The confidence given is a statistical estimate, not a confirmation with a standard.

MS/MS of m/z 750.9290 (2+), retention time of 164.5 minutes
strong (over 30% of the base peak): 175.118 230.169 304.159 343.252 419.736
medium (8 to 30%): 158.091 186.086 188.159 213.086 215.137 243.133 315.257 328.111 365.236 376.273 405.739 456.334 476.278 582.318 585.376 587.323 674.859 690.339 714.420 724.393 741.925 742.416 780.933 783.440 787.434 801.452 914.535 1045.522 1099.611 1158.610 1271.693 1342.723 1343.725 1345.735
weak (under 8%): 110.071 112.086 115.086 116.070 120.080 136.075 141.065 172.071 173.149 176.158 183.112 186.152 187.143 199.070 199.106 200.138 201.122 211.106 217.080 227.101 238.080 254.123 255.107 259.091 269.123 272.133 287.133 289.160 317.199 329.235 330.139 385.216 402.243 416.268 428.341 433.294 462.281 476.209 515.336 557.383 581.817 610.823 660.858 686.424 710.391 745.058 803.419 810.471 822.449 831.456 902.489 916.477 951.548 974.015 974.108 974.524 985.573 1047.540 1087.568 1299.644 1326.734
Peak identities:
- 175.118: y1 +R
- 289.160: y2 +N
- 402.243: y3 +L
- 587.323: y5 +AN
- 787.434: y7 +SI
- 916.477: y8 +E
- 1045.522: y9 +E
- 1158.610: y10 +L
- 343.252: b1 +[+229.1629]-L
- 456.334: b2 +L
- 585.376: b3 +E
- 714.420: b4 +E
- 801.452: b5 +S
- 914.535: b6 +I
- 985.573: b7 +A
- 1099.611: b8 +N
- 1326.734: b10 +LN
- 158.091: y1-NH3
- 272.133: y2-NH3
- 385.216: y3-NH3
- 783.440: b5-H2O
- 315.257: a1
- 428.341: a2
- 557.383: a3
- 686.424: a4
- 741.925: p-H2O++
- 742.416: p-NH3++
- 112.086: Imm-R-NH3
- 230.169: cleaved tag
Putative peptide: [+229.1629]-LLEESIANLNR
Estimated confidence: secure
Modified residues: a TMT 6/10/11-plex tag on the N-terminus
Calculated mass: 1499.8510 Da
Precursor error: -5.1 ppm
Matched intensity: 46%
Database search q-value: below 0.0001
Order not fixed by the main ion series: none

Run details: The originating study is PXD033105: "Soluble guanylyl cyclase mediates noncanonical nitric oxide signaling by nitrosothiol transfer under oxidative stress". The study covers Mus musculus and Rattus norvegicus. Cleaved with trypsin. Instrument: Q Exactive HF.